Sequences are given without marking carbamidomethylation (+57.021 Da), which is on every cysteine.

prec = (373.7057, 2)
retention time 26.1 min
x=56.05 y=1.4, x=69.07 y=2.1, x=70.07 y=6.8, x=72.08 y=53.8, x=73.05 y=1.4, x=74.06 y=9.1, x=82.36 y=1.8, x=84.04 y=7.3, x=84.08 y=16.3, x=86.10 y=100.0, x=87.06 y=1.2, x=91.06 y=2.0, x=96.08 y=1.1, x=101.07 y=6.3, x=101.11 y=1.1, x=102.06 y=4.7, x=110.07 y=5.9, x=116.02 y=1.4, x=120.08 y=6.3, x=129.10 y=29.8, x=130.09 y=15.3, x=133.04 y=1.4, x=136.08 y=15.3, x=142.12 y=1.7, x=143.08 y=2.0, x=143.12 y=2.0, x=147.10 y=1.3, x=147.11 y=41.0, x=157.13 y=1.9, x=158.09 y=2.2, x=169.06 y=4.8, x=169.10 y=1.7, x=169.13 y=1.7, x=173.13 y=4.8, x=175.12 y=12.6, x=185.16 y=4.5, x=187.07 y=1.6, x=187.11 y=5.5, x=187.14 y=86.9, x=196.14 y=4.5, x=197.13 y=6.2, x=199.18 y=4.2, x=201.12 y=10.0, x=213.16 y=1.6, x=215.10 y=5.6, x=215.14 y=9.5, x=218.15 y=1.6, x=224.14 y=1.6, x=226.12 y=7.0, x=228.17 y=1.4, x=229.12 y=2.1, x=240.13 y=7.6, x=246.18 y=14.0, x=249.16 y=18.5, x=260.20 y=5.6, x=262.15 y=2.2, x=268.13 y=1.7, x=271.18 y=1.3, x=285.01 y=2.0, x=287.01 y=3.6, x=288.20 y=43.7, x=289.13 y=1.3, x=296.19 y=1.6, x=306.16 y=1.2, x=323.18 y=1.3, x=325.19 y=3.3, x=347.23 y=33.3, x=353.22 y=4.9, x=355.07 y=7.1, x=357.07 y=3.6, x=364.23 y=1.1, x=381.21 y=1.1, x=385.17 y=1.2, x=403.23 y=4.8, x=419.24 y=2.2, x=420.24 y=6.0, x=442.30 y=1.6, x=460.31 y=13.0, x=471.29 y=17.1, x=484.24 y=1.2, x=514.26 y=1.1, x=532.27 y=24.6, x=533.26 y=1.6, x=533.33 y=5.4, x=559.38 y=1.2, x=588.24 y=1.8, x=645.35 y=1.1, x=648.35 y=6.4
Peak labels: a1 at 74.06; E-H2O immonium at 84.04; K-NH3 immonium at 84.08; L/I immonium at 86.10; N immonium at 87.06; K immonium at 101.11; E immonium at 102.06; y1-H2O at 129.10; y1-NH3 at 130.09; y1 at 147.11; a2 at 187.14; b2-H2O at 197.13; b2 at 215.14; y6 2+ at 323.18; y4 at 403.23; y5-H2O at 514.26; y5 at 532.27; y6 at 645.35
ID: TLEAANK
Confidence: fairly confident
Modifications: none
Elemental formula: C31H55N9O12
Monoisotopic mass: 745.3970 Da
Backbone bonds with an ion: 4 of 6
Precursor neutral mass: 745.397 Da
Stretches of unproven order: A4-N6

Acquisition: Species: Nasonia vitripennis. enzyme=trypsin. Acquisition instrument: Q Exactive HF.